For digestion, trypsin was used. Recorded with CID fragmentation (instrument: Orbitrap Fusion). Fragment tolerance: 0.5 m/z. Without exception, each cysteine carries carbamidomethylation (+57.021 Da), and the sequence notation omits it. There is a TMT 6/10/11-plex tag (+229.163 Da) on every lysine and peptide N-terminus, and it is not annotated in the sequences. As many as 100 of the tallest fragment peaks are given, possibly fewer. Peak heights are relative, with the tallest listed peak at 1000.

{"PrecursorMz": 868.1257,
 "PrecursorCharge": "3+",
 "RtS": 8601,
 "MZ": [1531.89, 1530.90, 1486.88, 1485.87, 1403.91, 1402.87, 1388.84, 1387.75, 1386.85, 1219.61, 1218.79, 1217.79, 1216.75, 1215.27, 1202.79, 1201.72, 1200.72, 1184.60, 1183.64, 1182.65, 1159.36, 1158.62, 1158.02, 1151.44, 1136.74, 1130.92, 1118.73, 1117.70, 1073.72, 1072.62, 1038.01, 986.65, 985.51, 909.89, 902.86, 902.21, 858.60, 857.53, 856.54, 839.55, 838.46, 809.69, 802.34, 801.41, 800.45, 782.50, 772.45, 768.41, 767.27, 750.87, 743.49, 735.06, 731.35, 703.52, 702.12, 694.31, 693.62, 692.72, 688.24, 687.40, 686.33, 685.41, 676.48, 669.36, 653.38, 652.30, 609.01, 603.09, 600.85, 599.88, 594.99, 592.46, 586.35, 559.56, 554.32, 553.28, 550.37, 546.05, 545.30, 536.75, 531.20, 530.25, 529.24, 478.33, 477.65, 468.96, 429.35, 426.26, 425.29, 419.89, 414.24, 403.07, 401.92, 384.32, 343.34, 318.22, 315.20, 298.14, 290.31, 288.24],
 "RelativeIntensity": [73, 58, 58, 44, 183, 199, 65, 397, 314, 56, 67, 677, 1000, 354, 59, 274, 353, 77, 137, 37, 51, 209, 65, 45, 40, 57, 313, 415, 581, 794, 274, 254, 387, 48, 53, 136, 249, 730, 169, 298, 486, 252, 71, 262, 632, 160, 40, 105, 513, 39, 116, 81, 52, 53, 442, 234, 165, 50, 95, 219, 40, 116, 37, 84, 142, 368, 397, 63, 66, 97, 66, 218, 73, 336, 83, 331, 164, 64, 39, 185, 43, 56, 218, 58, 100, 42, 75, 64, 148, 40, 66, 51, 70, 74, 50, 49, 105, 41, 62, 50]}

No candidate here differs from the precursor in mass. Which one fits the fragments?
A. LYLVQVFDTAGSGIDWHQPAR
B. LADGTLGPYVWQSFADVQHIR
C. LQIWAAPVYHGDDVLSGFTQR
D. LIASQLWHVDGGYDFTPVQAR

B

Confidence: 99%
Labelled peaks: 288.24 -> y2+ | 425.29 -> y3+ | 553.28 -> y4+ | 652.30 -> y5+ | 767.27 -> y6+ | 384.32 -> y6++ | 838.46 -> y7+ | 419.89 -> y7++ | 985.51 -> y8+ | 1072.62 -> y9+ | 536.75 -> y9++ | 1200.72 -> y10+ | 1386.85 -> y11+ | 694.31 -> y11++ | 1485.87 -> y12+ | 743.49 -> y12++ | 902.21 -> y15++ | 1038.01 -> y18++ | 343.34 -> b1+ | 414.24 -> b2+ | 529.24 -> b3+ | 586.35 -> b4+ | 687.40 -> b5+ | 800.45 -> b6+ | 857.53 -> b7+ | 1117.70 -> b9+ | 559.56 -> b9++ | 1216.75 -> b10+ | 609.01 -> b10++ | 1402.87 -> b11+ | 702.12 -> b11++ | 1530.90 -> b12+ | 809.69 -> b13++ | 1158.02 -> b19++ | 1182.65 -> y10-H2O+ | 1183.64 -> y10-NH3+ | 669.36 -> b5-H2O+ | 782.50 -> b6-H2O+ | 599.88 -> b10-H2O++ | 315.20 -> a1+ | 530.25 -> b3+ iso1 | 554.32 -> y4+ iso1 | 653.38 -> y5+ iso1 | 688.24 -> b5+ iso1 | 768.41 -> y6+ iso1 | 801.41 -> b6+ iso1 | 858.60 -> b7+ iso1 | 986.65 -> y8+ iso1 | 1073.72 -> y9+ iso1 | 1118.73 -> b9+ iso1 | 1184.60 -> y10-NH3+ iso1 | 1201.72 -> y10+ iso1 | 1217.79 -> b10+ iso1 | 1403.91 -> b11+ iso1